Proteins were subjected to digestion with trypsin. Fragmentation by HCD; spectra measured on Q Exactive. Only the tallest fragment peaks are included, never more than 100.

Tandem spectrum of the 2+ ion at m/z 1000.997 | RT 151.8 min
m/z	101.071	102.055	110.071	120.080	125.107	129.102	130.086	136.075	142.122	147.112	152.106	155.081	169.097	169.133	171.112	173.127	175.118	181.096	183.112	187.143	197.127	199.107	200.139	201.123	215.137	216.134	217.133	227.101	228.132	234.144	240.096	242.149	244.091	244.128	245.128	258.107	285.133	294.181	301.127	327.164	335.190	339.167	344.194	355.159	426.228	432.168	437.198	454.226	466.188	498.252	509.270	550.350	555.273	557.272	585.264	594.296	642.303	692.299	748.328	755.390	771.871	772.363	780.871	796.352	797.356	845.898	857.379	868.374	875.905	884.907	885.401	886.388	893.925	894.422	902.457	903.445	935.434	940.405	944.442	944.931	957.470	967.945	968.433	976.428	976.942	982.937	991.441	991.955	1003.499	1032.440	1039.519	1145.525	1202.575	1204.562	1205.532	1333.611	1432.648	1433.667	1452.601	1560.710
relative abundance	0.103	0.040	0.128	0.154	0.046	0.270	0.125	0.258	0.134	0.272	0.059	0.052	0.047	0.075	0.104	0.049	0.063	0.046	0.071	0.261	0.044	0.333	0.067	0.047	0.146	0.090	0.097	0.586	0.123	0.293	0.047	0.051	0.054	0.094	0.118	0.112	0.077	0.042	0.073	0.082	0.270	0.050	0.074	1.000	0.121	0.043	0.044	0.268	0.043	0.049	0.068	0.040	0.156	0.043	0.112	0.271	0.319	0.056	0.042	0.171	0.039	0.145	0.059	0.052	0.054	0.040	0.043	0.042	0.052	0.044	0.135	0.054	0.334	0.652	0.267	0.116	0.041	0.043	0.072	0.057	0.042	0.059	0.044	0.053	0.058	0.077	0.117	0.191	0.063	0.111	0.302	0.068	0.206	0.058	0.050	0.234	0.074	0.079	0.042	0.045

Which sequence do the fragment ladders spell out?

With m/z 1000.997 and charge 2+, the precursor has a neutral mass of 1999.979 Da.

y series, C-terminal residue first, counted from water plus a proton (19.018):
y1 147.112: +128.094 = K
y2 234.144: +87.032 = S
y3 335.190: +101.046 = T
y4 498.252: +163.062 = Y
y5 555.273: +57.021 = G
y6 642.303: +87.030 = S
y7 755.390: +113.087 = L/I
y8 902.457: +147.067 = F
y9 1039.519: +137.062 = H
y10 1202.575: +163.056 = Y
y11 1333.611: +131.036 = M
MH+ minus the last y ion: 667.38 = an open gap

Result: (667.38 Da)MYHFLSGYTSK, incomplete where a mass is shown. I and L are not distinguished.

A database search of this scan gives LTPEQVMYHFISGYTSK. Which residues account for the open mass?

LTPEQV weighs 667.354, for the gap of 667.38.
Calculated mass 1999.971 Da; observed 1999.979 Da.

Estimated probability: 99%
Fragment assignments: 147.11 = y1, 234.14 = y2, 335.19 = y3, 498.25 = y4, 555.27 = y5, 642.30 = y6, 755.39 = y7, 902.46 = y8, 1039.52 = y9, 1202.58 = y10, 1333.61 = y11, 780.87 = y13²⁺, 893.93 = y15²⁺, 944.44 = y16²⁺, 215.14 = b2, 129.10 = y1-H2O, 130.09 = y1-NH3, 216.13 = y2-H2O, 771.87 = y13-H2O²⁺, 772.36 = y13-NH3²⁺, 884.91 = y15-H2O²⁺, 885.40 = y15-NH3²⁺, 935.43 = y16-H2O²⁺, 197.13 = b2-H2O, 294.18 = b3-H2O, 875.91 = b15-NH3²⁺, 187.14 = a2, 355.16 = internal PEQ, 432.17 = internal MYH, 454.23 = internal PEQV, 585.26 = internal PEQVM, 748.33 = internal PEQVMY, 101.07 = Imm-Q, 102.06 = Imm-E, 110.07 = Imm-H, 120.08 = Imm-F, 136.08 = Imm-Y, 894.42 = y15²⁺ M+1